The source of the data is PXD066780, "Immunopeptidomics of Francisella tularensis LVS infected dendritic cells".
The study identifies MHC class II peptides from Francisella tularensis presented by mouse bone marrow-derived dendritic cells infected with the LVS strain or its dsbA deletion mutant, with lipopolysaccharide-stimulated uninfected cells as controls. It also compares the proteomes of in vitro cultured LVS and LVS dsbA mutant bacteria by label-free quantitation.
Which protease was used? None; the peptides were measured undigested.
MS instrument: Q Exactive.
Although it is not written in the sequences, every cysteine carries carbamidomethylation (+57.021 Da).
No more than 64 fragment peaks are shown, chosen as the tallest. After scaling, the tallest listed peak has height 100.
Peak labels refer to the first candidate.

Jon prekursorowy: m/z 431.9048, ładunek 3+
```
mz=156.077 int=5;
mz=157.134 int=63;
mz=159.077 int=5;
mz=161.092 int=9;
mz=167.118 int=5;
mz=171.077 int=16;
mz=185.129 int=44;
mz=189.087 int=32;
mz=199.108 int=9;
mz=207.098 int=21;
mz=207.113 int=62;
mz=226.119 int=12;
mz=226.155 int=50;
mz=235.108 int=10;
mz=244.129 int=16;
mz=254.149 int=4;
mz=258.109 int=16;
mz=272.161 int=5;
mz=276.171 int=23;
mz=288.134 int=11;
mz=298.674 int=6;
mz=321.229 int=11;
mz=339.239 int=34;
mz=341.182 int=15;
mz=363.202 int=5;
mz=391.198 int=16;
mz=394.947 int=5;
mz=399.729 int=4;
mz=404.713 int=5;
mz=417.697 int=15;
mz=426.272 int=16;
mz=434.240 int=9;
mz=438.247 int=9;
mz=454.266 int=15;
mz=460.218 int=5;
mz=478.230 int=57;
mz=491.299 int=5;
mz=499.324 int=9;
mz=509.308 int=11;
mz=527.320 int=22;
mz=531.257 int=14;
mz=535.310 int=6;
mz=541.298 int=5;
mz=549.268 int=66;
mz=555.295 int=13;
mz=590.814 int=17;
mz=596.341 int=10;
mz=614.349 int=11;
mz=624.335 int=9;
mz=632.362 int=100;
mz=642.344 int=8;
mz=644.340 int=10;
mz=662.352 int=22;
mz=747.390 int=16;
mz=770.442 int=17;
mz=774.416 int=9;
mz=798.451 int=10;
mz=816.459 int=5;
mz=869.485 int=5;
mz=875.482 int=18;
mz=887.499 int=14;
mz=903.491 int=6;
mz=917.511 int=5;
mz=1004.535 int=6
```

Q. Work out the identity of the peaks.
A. {"207.098": "y2", "535.310": "y5", "632.362": "y6", "747.390": "y7", "875.482": "y8", "438.247": "y8++", "555.295": "y10++", "590.814": "y11++", "185.129": "b2", "272.161": "b3", "662.352": "b6", "887.499": "b8", "189.087": "y2-H2O", "614.349": "y6-H2O", "1004.535": "y9-H2O", "167.118": "b2-H2O", "254.149": "b3-H2O", "644.340": "b6-H2O", "869.485": "b8-H2O", "157.134": "a2", "339.239": "PKI internal", "341.182": "KDP internal", "363.202": "SFK internal", "391.198": "FKD internal", "426.272": "PKIS internal", "434.240": "ASFK internal", "454.266": "DPKI internal", "478.230": "SFKD internal", "527.320": "PKIST internal"}

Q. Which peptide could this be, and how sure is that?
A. IASFKDPKISTS
Estimated confidence: 0.90

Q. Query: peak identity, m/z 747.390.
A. The ion observed at m/z 747.390 is y7. It represents the last 7 residues (DPKISTS), charge 1+.

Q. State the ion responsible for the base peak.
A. The ion y6 accounts for m/z 632.362: the last 6 residues (PKISTS), charge 1+.